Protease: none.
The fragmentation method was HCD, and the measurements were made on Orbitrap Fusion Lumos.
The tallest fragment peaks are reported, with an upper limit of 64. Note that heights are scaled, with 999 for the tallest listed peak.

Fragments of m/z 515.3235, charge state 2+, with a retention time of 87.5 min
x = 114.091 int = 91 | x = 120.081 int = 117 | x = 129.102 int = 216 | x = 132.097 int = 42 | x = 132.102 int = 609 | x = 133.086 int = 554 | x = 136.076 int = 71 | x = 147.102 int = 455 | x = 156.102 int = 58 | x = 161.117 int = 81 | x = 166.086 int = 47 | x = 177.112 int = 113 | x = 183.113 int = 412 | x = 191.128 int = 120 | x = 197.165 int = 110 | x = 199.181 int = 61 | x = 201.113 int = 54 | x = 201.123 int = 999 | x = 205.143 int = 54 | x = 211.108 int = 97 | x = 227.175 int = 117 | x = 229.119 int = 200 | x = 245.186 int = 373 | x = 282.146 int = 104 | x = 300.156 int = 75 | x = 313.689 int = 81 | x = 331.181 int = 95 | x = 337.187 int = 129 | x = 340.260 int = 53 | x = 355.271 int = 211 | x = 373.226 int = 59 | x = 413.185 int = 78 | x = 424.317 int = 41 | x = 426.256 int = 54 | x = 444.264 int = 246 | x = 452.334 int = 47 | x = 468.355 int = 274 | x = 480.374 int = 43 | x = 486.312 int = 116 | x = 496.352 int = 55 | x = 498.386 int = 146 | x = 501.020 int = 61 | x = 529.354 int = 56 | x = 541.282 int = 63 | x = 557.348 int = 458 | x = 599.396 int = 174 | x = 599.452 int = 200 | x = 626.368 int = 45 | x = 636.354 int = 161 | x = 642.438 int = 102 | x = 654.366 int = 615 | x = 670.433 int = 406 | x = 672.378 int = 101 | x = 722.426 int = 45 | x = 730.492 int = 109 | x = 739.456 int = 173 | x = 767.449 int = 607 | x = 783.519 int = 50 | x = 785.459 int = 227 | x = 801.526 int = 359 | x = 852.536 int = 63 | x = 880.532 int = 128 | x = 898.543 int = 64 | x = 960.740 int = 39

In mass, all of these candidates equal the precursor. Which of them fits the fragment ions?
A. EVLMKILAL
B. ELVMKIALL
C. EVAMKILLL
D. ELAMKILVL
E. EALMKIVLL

EVAMKILLL, labeled C.

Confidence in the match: confident, 99%
Fragment matches:
ion	m/z
a_2	201.123
b_6-H2O	654.366
y_1	132.102
b_7-H2O	767.449
y_2	245.186
y_7	801.526
internal-KILL	468.355
internal-AMKI	444.264
b_7	785.459
internal-KIL	355.271
b_2	229.119
y_5	599.452
b_8-H2O	880.532
y_2-H2O	227.175
internal-MKIL	486.312
y_6	730.492
b_3-H2O	282.146
b_6	672.378
b_2-H2O	211.108
internal-AMK	331.181
y_1-H2O	114.091
b_4-H2O	413.185
b_3	300.156
b_8	898.543
b_5-H2O	541.282
internal-MKI	373.226
y_3-H2O	340.260